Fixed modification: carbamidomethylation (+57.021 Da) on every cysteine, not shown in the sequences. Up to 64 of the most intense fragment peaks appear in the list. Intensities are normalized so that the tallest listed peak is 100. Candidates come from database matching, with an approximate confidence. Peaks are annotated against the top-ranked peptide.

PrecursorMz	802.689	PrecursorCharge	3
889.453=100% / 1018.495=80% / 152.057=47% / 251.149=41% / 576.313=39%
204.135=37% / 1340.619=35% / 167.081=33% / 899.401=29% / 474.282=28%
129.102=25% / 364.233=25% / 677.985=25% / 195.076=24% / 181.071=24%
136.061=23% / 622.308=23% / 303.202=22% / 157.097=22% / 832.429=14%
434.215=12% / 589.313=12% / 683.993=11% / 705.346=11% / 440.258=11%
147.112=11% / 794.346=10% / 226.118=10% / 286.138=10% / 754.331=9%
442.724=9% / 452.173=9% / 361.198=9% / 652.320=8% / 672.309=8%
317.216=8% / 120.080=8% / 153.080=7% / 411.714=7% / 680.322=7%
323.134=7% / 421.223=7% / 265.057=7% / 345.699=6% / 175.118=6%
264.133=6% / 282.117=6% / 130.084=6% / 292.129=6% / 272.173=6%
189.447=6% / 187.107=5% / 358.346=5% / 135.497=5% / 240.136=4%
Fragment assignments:
| m/z | ion |
|---|---|
| 175.118 | y1 |
| 361.198 | y2 |
| 474.282 | y3 |
| 589.313 | y4 |
| 832.429 | y7 |
| 889.453 | y8 |
| 1018.495 | y9 |
| 622.308 | y11++ |
| 754.331 | y13++ |
| 251.149 | b2 |
| 364.233 | b3 |
| 899.401 | b7 |
| 705.346 | y13-H3PO4++ |
| 576.313 | b5-H3PO4 |
| 187.107 | internal SV |
| 226.118 | internal PQ |
| 265.057 | internal PS[+79.9663] |
Rank 1: LHLET[+79.9663]PQPS[+79.9663]PQEGGSVDIWR
Est. probability: 99%
Elemental formula: C99H154N28O38P2
Calculated mass: 2405.0454 Da
Explained intensity: 46%
Cleavages seen: 11 of 19
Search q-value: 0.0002
Protein: Cdc42 effector protein 2 (CDC42EP2, O14613)
Protein's organism: Homo sapiens
Measured neutral mass: 2405.045 Da
Order not shown by the fragments: L1-H2, E4-Q7, P8-S9, P10-Q11, G14-V16

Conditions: Sample from Homo sapiens. Sample conditions: material: cancer cell line. Proteolysis: trypsin. Instrument | Q Exactive Plus.